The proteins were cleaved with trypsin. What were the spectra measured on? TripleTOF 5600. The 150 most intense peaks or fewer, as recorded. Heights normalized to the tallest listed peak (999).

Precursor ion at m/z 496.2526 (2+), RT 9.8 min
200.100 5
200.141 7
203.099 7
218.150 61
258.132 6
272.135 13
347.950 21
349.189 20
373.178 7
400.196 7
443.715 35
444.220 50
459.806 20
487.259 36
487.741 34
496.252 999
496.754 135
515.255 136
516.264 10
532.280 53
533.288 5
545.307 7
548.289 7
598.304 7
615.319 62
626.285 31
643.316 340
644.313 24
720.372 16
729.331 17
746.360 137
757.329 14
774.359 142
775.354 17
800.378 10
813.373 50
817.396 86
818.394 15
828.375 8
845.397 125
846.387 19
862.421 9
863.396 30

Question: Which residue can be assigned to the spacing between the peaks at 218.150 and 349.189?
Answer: Observed difference: 131.039. Matching residue: methionine (M). Residue mass: 131.040.

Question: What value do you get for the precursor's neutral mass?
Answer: 990.491 Da, i.e. (m/z − 1.00728) × 2.

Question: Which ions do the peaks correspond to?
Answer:
| m/z | ion |
|---|---|
| 496.252 | prec^2 |
| 643.316 | b6 |
| 774.359 | b7 |
| 746.360 | a7 |
| 515.255 | b5 |
| 496.754 | prec^2+i |
| 845.397 | b8 |
| 817.396 | y8-H2O |
| 615.319 | a6 |
| 218.150 | y2 |
| 444.220 | b4 |
| 487.259 | a5 |
| 487.741 | prec-NH3^2 |
| 626.285 | b6-NH3 |
| 349.189 | y3 |
| 720.372 | y7 |
| 818.394 | y8-H2O+i |
| 757.329 | b7-NH3 |
| 272.135 | b2 |
| 828.375 | b8-NH3 |
| 373.178 | b3 |
| 548.289 | y5 |
| 200.141 | y2-H2O |
| 258.132 | b5^2 |

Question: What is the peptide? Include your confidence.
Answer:
- RDTAAQMAK (99%)

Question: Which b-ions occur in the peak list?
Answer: b2, b3, b4, b5, b6, b7 and b8.

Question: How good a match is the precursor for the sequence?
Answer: Theoretical m/z = 496.2531, thus error = -1.0 ppm.

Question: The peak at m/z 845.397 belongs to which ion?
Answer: The peak at m/z 845.397 belongs to b8, i.e. the first 8 residues (RDTAAQMA), charge 1+.

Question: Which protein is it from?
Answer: Leukocyte elastase inhibitor (A0A8C7T4E0), residues 118 to 126; number of other genes with the same peptide: 2.